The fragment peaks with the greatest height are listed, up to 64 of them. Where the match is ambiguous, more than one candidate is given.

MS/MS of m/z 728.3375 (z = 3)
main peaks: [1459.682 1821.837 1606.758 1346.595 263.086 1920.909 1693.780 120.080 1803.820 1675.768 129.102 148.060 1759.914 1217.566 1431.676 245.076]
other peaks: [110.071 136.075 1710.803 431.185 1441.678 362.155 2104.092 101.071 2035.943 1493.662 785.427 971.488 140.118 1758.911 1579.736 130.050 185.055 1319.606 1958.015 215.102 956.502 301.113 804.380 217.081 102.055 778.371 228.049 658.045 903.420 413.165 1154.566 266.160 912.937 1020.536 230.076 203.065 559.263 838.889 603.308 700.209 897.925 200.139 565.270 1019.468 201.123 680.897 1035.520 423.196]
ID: KHDKYLADMDELFSQVDE
P(correct): 0.99
Other possibilities: none
Modifications: none
Formula: C95H143N23O34S
Calculated monoisotopic mass: 2181.9888 Da
Precursor error: +0.8 ppm
Share of listed intensity explained: 76%
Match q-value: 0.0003
Residues whose order the peaks leave open: K1-H2, D3-L6, A7-D8, M9-D10
Annotation: y1 148.060, y2 263.086, y3 362.155, b2 266.160, b6 785.427, b8 971.488, b10 1217.566, b11 1346.595, b12 1459.682, b13 1606.758, b14 1693.780, b15 1821.837, b16 1920.909, b17 2035.943, y1-H2O 130.050, y2-H2O 245.076, b12-H2O 1441.678, b14-H2O 1675.768, b14-NH3++ 838.889, b15-H2O 1803.820, internal VD 215.102, Q immonium 101.071, E immonium 102.055, H immonium 110.071, F immonium 120.080, Y immonium 136.075

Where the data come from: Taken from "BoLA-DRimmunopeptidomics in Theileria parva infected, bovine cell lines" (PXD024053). Biological source: Bos taurus. Cell lysis, BoLA-I depletion then BoLA-DR immunoaffinity capture (ILA-21), acid elution, RP-HPLC fractionation with odd/even pooling; nanoLC-MS/MS on PepMap C18, HCD top20 on Orbitrap Fusion Lumos or Q Exactive HF-X. Peptides analyzed as is, no protease digest.